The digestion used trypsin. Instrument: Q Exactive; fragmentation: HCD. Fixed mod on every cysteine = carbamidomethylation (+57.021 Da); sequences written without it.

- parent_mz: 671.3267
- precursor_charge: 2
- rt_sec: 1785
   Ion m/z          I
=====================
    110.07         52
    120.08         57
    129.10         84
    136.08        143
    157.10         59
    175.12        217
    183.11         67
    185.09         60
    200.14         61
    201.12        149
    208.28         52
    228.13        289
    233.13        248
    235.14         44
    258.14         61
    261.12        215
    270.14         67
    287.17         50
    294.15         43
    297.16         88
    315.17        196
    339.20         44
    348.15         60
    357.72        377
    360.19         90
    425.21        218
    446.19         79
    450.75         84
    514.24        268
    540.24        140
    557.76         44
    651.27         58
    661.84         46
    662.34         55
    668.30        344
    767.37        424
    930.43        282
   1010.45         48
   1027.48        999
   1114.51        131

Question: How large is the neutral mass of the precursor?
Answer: 1340.639 Da, found by subtracting 1.00728 from the m/z and multiplying the difference by 2.

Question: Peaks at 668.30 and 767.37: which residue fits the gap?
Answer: The interval measures 99.07 and matches valine (V), residue mass 99.07.

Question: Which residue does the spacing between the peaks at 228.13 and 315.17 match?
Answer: The interval measures 87.04 and matches serine (S), residue mass 87.03.

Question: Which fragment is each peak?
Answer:
m/z 136.08: imm(Y)
m/z 157.10: internal-SP-CO
m/z 175.12: y(1)
m/z 183.11: internal-LS-H2O
m/z 185.09: internal-SP
m/z 200.14: a(3)
m/z 201.12: internal-LS
m/z 228.13: b(3)
m/z 233.13: internal-PY-CO
m/z 258.14: internal-GLS
m/z 261.12: internal-PY
m/z 287.17: a(4)
m/z 297.16: b(4)-H2O
m/z 315.17: b(4)
m/z 348.15: internal-SPY
m/z 360.19: internal-PYV
m/z 425.21: y(3)
m/z 514.24: y(8)^2
m/z 540.24: y(4)
m/z 557.76: y(9)^2
m/z 651.27: y(5)-NH3
m/z 668.30: y(5)
m/z 767.37: y(6)
m/z 930.43: y(7)
m/z 1010.45: y(8)-NH3
m/z 1027.48: y(8)
m/z 1114.51: y(9)

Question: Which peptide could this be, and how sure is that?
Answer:
  GGLSPYVQDSYR (99%)

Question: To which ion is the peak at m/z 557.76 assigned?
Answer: The ion y(9)^2 gives the peak at m/z 557.76; it corresponds to the last 9 residues (SPYVQDSYR), charge 2+.